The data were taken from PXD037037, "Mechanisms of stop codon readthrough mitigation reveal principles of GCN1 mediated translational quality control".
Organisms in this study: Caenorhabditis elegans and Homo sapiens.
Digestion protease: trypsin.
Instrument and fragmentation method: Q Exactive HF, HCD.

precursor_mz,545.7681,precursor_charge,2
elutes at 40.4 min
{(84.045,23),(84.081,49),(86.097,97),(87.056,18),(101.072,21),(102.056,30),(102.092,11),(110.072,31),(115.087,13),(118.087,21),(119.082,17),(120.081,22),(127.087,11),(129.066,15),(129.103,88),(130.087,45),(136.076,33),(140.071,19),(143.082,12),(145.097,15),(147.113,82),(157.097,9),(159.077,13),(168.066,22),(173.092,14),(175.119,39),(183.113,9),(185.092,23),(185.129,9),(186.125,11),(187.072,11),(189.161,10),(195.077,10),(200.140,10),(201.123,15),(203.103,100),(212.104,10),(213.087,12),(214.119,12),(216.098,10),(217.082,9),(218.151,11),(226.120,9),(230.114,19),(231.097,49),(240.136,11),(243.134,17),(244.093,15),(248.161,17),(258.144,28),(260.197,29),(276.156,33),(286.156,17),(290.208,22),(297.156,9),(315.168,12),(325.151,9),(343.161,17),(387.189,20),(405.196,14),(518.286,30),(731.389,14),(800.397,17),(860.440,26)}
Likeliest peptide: TEENVLEEK
Match probability: 0.99
Mods: none
Elemental formula: C45H75N11O20
Monoisotopic mass: 1089.5190 Da
Mass error: +2.4 ppm
Explained intensity: 53%
Backbone bonds with an ion: 6 of 8
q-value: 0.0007
Protein: Putative pseudouridine synthase B0024.11 (B0024.11, Q17426)
Protein positions: 554-562
Protein's organism: Caenorhabditis elegans
Interpreted peaks:
{(84.045,23) [imm(E-H2O)],(84.081,49) [imm(K-NH3)],(86.097,97) [imm(L/I)],(87.056,18) [imm(N)],(101.072,21) [unassigned],(102.056,30) [imm(E)],(102.092,11) [unassigned],(110.072,31) [unassigned],(115.087,13) [unassigned],(118.087,21) [unassigned],(119.082,17) [unassigned],(120.081,22) [unassigned],(127.087,11) [unassigned],(129.066,15) [unassigned],(129.103,88) [y1-H2O],(130.087,45) [y1-NH3],(136.076,33) [unassigned],(140.071,19) [unassigned],(143.082,12) [unassigned],(145.097,15) [unassigned],(147.113,82) [y1],(157.097,9) [unassigned],(159.077,13) [unassigned],(168.066,22) [unassigned],(173.092,14) [unassigned],(175.119,39) [unassigned],(183.113,9) [unassigned],(185.092,23) [unassigned],(185.129,9) [unassigned],(186.125,11) [unassigned],(187.072,11) [unassigned],(189.161,10) [unassigned],(195.077,10) [unassigned],(200.140,10) [unassigned],(201.123,15) [unassigned],(203.103,100) [a2],(212.104,10) [unassigned],(213.087,12) [b2-H2O],(214.119,12) [unassigned],(216.098,10) [unassigned],(217.082,9) [unassigned],(218.151,11) [unassigned],(226.120,9) [unassigned],(230.114,19) [unassigned],(231.097,49) [b2],(240.136,11) [unassigned],(243.134,17) [unassigned],(244.093,15) [unassigned],(248.161,17) [unassigned],(258.144,28) [y2-H2O],(260.197,29) [unassigned],(276.156,33) [y2],(286.156,17) [unassigned],(290.208,22) [unassigned],(297.156,9) [unassigned],(315.168,12) [unassigned],(325.151,9) [internal ENV-H2O],(343.161,17) [internal ENV],(387.189,20) [y3-H2O],(405.196,14) [y3],(518.286,30) [y4],(731.389,14) [y6],(800.397,17) [unassigned],(860.440,26) [y7]}